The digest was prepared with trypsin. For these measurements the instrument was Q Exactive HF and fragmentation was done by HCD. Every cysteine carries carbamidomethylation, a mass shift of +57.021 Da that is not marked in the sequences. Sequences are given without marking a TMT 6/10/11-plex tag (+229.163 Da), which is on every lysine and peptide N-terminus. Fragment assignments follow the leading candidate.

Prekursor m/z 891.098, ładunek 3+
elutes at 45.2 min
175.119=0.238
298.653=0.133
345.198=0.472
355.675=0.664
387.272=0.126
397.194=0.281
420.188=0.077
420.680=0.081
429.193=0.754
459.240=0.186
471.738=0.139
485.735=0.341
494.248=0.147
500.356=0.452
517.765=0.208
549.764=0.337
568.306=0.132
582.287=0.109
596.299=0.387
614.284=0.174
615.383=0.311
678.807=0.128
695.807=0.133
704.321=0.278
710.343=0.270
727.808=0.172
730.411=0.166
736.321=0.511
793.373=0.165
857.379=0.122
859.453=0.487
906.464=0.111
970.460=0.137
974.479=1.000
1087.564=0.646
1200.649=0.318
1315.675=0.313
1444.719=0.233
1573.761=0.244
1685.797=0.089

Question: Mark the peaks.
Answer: 175.119 y1 +R | 387.272 y3 +LV | 500.356 y4 +I | 615.383 y5 +D | 730.411 y6 +D | 859.453 y7 +E | 974.479 y8 +D | 1087.564 y9 +I | 1200.649 y10 +L | 1315.675 y11 +D | 1444.719 y12 +E | 1573.761 y13 +E | 345.198 b1 +N(deam) | 459.240 b2 +N | 596.299 b3 +H | 298.653 b3 2+ | 710.343 b4 +N | 355.675 b4 2+ | 857.379 b5 +M(ox) | 429.193 b5 2+ | 970.460 b6 +L | 485.735 b6 2+ | 549.764 b7 2+ +Q | 614.284 b8 2+ +E | 678.807 b9 2+ +E | 736.321 b10 2+ +D | 420.188 b5-H2O 2+ | 420.680 b5-NH3 2+ | 906.464 b6-CH4SO | 727.808 b10-NH3 2+ | 568.306 a3

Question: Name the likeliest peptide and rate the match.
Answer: N(deam)NHNM(ox)LQEEDLIDEDDILVR
Est. probability: 0.95
Other contenders: none found

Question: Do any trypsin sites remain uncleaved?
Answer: Missed sites: 0.

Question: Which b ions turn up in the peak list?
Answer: b1, b2, b3, b4, b5, b6, b7, b8, b9 and b10.

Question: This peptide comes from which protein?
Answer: Complement C4-B (C4b, P01029), residues 754 to 773.

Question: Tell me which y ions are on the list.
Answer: y1, y3, y4, y5, y6, y7, y8, y9, y10, y11, y12 and y13.